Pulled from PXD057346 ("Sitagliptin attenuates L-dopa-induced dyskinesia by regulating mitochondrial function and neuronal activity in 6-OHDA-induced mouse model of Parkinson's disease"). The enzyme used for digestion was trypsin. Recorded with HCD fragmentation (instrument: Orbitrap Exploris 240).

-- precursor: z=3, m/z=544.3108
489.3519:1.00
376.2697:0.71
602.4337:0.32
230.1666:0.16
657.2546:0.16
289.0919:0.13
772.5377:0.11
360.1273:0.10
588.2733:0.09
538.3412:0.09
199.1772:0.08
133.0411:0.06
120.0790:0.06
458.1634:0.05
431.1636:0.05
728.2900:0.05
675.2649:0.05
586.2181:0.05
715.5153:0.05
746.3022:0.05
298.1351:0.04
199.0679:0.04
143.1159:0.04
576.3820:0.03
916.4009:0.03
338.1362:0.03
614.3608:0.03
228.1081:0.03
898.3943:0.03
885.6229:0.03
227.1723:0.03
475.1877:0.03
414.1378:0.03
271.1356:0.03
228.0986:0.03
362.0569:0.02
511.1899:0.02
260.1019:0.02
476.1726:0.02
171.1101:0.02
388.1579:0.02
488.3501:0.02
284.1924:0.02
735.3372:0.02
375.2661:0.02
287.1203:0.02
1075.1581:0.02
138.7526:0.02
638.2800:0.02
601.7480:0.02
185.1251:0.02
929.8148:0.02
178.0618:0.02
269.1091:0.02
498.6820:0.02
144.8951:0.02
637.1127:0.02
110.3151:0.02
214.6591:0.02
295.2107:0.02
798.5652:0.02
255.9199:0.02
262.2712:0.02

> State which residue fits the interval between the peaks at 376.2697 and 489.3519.
The interval measures 113.0822 and matches leucine or isoleucine (L/I), residue mass 113.0841.

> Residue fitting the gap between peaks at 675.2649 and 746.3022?
A residue mass of 71.0371, that of alanine (A), matches the observed gap of 71.0373.

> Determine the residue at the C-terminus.
Lysine, written K.

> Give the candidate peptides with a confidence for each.
ESVC(cam)QAALGLILK(tmt), 99%

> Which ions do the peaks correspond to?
[(376.2697, "y1+"), (489.3519, "y2+"), (602.4337, "y3+"), (715.5153, "y4+"), (772.5377, "y5+"), (885.6229, "y6+"), (476.1726, "b4+"), (675.2649, "b6+"), (746.3022, "b7+"), (916.4009, "b9+"), (199.0679, "b2-H2O+"), (298.1351, "b3-H2O+"), (458.1634, "b4-H2O+"), (586.2181, "b5-H2O+"), (657.2546, "b6-H2O+"), (728.2900, "b7-H2O+"), (898.3943, "b9-H2O+"), (143.1159, "int LG-CO"), (171.1101, "int LG"), (185.1251, "int AL"), (199.1772, "int LI-CO"), (227.1723, "int LI"), (260.1019, "int VC(cam)"), (271.1356, "int QAA"), (284.1924, "int LGL"), (289.0919, "int C(cam)Q"), (360.1273, "int C(cam)QA"), (388.1579, "int VC(cam)Q"), (431.1636, "int C(cam)QAA"), (475.1877, "int SVC(cam)Q"), (133.0411, "imm(C(cam))"), (230.1666, "tag ion")]

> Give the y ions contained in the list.
y1, y2, y3, y4, y5 and y6.